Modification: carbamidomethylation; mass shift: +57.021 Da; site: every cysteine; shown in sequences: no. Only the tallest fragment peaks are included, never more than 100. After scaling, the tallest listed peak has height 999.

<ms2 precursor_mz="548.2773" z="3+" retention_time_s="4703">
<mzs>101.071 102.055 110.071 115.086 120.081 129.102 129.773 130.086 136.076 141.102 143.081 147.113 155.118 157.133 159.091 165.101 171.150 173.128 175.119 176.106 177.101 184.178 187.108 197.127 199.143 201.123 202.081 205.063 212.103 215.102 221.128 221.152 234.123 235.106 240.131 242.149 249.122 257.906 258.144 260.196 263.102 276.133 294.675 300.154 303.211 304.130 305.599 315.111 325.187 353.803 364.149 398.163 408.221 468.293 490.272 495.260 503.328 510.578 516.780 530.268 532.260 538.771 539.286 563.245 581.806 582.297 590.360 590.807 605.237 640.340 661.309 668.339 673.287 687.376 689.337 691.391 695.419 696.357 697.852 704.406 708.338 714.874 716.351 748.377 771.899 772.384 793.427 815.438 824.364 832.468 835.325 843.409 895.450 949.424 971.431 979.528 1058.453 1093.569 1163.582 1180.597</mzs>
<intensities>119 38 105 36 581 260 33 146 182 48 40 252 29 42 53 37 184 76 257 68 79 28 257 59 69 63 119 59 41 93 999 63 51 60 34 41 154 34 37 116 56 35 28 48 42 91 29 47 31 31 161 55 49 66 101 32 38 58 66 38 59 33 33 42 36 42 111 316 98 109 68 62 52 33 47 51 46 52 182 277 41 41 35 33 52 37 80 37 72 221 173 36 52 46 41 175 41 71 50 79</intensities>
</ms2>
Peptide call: TFDVSNFQNSSIKR, 99%
Intensity explained: 55%
Cleavages seen: 11 of 13
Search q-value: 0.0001
Measured neutral mass: 1641.810 Da
Order taken from the database: T1-F2, S11-I12
Peak labels:
y1+: 175.12
y2+: 303.21
y4+: 503.33
y5+: 590.36
y6+: 704.41
y7+: 832.47
y8+: 979.53
y8++: 490.27
y9+: 1093.57
y10+: 1180.60
y10++: 590.81
y11++: 640.34
y12++: 697.85
b2+: 249.12
b3+: 364.15
y6-NH3+: 687.38
y7-NH3+: 815.44
y7-NH3++: 408.22
y9-NH3++: 538.77
y10-NH3+: 1163.58
y10-H2O++: 581.81
y10-NH3++: 582.30
y12-NH3++: 689.34
a2+: 221.13
internal-SI-CO: 173.13
internal-VS: 187.11
internal-SI: 201.12
internal-SN: 202.08
internal-DV: 215.10
internal-FD-CO: 235.11
internal-FD: 263.10
internal-FQ: 276.13
Q immonium: 101.07
F immonium: 120.08

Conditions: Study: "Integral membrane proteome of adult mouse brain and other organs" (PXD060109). The sample comes from Mus musculus. Experimental condition: genotype: wild type; material: intestine; extract: integral membrane fraction (carbonate-extracted); time: adult. Protease: trypsin.